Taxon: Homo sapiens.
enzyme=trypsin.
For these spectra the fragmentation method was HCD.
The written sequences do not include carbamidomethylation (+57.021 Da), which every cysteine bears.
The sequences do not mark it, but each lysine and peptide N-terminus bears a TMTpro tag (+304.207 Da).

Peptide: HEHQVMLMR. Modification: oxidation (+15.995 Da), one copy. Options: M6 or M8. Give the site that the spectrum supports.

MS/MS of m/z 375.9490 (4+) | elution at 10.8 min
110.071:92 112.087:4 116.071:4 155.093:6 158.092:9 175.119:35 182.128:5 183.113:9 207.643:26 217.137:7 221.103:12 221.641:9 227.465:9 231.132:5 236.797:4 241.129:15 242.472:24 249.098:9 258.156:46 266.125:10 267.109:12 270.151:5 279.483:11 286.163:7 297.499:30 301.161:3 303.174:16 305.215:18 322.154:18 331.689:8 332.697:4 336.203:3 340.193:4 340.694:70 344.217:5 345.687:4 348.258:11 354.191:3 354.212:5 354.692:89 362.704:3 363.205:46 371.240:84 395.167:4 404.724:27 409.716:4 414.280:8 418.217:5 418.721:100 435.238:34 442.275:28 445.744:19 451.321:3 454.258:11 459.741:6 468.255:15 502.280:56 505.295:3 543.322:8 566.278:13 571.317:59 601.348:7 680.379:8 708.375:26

The ions y2 at 322.154 and y3 at 435.238 fit M8 and not M6. Answer: M8 (HEHQVMLM(ox)R).

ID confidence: 0.99
Peak annotations: 175.119 = y1, 322.154 = y2, 435.238 = y3, 566.278 = y4, 442.275 = b1, 221.641 = b1++, 571.317 = b2, 286.163 = b2++, 708.375 = b3, 354.692 = b3++, 236.797 = b3+++, 418.721 = b4++, 279.483 = b4+++, 468.255 = b5++, 158.092 = y1-NH3, 258.156 = y2-CH4SO, 371.240 = y3-CH4SO, 502.280 = y4-CH4SO, 601.348 = y5-CH4SO, 345.687 = b3-H2O++, 409.716 = b4-H2O++, 459.741 = b5-NH3++, 414.280 = a1, 543.322 = a2, 680.379 = a3, 249.098 = internal EH-H2O, 266.125 = internal HQ, 267.109 = internal EH, 395.167 = internal EHQ, 110.071 = H immonium, 112.087 = R-NH3 immonium, 305.215 = intact tag